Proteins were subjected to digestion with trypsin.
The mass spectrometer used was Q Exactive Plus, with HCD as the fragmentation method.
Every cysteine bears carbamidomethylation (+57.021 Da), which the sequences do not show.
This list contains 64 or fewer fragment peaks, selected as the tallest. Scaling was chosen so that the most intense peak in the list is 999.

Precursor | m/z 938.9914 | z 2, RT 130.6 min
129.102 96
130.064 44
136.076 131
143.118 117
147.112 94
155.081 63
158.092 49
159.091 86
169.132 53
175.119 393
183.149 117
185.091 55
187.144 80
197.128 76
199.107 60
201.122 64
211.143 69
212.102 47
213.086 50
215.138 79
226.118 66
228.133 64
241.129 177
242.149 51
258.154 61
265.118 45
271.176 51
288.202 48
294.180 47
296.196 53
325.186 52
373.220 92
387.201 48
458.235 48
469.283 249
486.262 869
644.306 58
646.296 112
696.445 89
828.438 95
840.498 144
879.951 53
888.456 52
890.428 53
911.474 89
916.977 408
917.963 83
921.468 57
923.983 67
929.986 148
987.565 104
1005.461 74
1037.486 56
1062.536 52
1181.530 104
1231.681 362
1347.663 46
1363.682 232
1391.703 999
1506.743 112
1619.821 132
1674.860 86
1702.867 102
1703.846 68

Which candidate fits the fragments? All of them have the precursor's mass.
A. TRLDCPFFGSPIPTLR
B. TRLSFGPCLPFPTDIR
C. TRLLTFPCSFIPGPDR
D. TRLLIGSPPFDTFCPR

The answer is A.

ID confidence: very high
Peaks accounted for: {"y1": 175.119, "y2": 288.202, "y6": 696.445, "y8": 840.498, "y9": 987.565, "y11": 1231.681, "y13": 1506.743, "y14": 1619.821, "y15++": 888.456, "b2": 258.154, "b4": 486.262, "b5": 646.296, "b7": 890.428, "b8": 1037.486, "b10": 1181.530, "b12": 1391.703, "b15": 1702.867, "y1-NH3": 158.092, "y2-NH3": 271.176, "y4-NH3": 469.283, "y15-NH3++": 879.951, "b2-NH3": 241.129, "a12": 1363.682, "a15": 1674.860, "p-H2O++": 929.986, "internal PI-CO": 183.149, "internal SP": 185.091, "internal TL-CO": 187.144, "internal TL-H2O": 197.128, "internal PT": 199.107, "internal PI": 211.143, "internal TL": 215.138}